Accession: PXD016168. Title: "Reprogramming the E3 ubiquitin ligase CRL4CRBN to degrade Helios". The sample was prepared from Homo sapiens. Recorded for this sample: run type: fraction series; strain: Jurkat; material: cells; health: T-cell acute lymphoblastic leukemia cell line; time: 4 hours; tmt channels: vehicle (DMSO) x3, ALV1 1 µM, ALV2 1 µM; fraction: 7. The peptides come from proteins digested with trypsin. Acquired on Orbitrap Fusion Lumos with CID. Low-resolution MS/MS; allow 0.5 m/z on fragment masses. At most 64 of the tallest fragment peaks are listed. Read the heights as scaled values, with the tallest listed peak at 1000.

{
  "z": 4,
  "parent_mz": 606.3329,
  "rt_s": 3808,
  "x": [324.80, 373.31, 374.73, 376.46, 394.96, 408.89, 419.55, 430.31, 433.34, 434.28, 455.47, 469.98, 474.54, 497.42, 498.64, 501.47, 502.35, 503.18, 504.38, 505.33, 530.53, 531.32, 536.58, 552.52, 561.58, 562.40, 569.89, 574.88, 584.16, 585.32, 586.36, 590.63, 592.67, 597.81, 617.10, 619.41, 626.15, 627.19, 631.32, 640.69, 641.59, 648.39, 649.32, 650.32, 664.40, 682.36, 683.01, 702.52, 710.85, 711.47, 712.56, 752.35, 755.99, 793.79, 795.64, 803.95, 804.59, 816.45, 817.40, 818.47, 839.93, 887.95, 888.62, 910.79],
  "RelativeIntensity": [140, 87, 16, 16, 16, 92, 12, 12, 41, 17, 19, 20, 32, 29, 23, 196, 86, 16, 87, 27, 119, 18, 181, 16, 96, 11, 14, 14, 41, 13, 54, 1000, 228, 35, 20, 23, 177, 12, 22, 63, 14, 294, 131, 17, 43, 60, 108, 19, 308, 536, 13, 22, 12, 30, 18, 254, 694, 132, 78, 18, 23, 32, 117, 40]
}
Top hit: [+229.1629]-EAAM[+15.9949]PAWGLEQRPHVAGK[+229.1629] (near certain, 99%)
Calculated mass: 2421.2993 Da; Bond coverage: 13 of 17; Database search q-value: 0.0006; Residues the ladder does not order: E1-A3, P13-H14, G17-K18
Peaks accounted for: 324.80 is b4++; 373.31 is b5++; 408.89 is b6++; 433.34 is y2; 497.42 is y7++; 501.47 is b3; 502.35 is b3 M+1; 504.38 is y3; 505.33 is y3 M+1; 530.53 is b8++ or y12-H2O+++; 536.58 is y12+++; 561.58 is y8++; 592.67 is y14+++; 626.15 is y9++; 648.39 is b4; 649.32 is b4 M+1; 682.36 is y10++; 710.85 is y11++; 793.79 is b12++; 803.95 is y12++; 816.45 is b6; 817.40 is b6 M+1; 887.95 is y14++; 910.79 is b14++